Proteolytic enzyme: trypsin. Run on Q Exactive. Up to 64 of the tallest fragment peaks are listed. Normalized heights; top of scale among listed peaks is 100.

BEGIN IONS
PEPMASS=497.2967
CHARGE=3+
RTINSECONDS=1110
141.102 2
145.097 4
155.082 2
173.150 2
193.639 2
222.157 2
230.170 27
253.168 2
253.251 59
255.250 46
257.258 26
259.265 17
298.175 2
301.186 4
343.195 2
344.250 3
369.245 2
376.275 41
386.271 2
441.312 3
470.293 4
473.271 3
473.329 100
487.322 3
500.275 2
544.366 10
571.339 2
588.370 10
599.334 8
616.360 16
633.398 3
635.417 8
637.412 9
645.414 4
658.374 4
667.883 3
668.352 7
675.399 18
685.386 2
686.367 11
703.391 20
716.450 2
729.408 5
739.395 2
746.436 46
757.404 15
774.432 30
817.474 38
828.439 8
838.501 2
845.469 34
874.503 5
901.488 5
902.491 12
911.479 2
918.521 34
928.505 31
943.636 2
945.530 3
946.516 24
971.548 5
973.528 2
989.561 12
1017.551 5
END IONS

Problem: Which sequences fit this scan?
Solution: [+229.1629]-RTESAATAPK[+229.1629] (secure, 99%)

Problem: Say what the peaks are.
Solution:
mz,ion
376.275,y1
473.329,y2
544.366,y3
645.414,y4
716.450,y5
386.271,b1
193.639,b1^2+
487.322,b2
616.360,b3
703.391,b4
774.432,b5
845.469,b6
946.516,b7
1017.551,b8
470.293,b2-17
599.334,b3-17
685.386,b4-18
686.367,b4-17
343.195,b4-18^2+
757.404,b5-17
828.439,b6-17
928.505,b7-18
500.275,b8-18^2+
588.370,a3
675.399,a4
746.436,a5
817.474,a6
918.521,a7
989.561,a8
230.170,intact tag

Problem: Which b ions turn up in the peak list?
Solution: b1, b2, b3, b4, b5, b6, b7 and b8.

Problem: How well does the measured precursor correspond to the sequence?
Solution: The error is +1.1 ppm, given a calculated m/z of 497.2961.

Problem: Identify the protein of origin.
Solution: Histone H2A (KIW84_057823, A0A9D4X243, Pisum sativum), residues 219 to 228.